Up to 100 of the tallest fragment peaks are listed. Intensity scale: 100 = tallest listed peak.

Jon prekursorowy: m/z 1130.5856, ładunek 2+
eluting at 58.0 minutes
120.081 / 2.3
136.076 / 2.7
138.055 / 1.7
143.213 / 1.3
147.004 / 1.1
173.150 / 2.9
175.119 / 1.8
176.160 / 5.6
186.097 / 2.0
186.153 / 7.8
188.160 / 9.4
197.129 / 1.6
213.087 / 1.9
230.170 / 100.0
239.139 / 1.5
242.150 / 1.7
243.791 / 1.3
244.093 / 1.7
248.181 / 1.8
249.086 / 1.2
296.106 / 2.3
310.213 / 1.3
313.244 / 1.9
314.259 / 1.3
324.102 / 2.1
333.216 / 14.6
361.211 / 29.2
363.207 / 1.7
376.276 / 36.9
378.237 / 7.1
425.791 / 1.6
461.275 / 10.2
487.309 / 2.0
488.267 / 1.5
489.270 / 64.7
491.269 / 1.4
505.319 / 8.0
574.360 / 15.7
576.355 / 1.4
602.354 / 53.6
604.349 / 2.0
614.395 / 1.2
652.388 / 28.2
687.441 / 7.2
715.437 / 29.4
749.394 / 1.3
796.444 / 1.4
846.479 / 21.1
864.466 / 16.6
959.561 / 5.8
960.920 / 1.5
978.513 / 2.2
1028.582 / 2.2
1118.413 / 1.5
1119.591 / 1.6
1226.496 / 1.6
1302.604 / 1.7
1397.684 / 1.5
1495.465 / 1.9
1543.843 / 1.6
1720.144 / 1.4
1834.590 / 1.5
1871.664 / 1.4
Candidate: (tmt)-MQLIMLC(cam)YNPDFEK(tmt)
Assignment confidence: firm
Calculated monoisotopic mass: 2259.1507 Da | From protein: Glutathione S-transferase Mu 1 (Gstm1, P10649) | Position in protein: 109-122 | Order not fixed by the main ion series: P10-D11
Assignments: 376.276 y1 | 505.319 y2 | 652.388 y3 | 864.466 y5 | 978.513 y6 | 361.211 b1 | 489.270 b2 | 602.354 b3 | 715.437 b4 | 846.479 b5 | 959.561 b6 | 1119.591 b7 | 487.309 y2-H2O | 333.216 a1 | 461.275 a2 | 574.360 a3 | 687.441 a4 | 213.087 internal PD | 242.150 internal QL | 296.106 internal C(cam)Y-CO | 324.102 internal C(cam)Y | 120.081 immonium F | 136.076 immonium Y | 230.170 intact tag

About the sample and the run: Species of origin: Mus musculus. Sample conditions: strain: C57BL/6 background; material: tibialis anterior muscle; health: mixed: healthy and Duchenne muscular dystrophy models; time: 80 weeks of age; multiplexed genotypes: wild type, mdx, mdx52 (3 mice each); fraction: IEF fraction 49. The peptides result from digestion with trypsin. How were the spectra acquired? On Q Exactive, using HCD.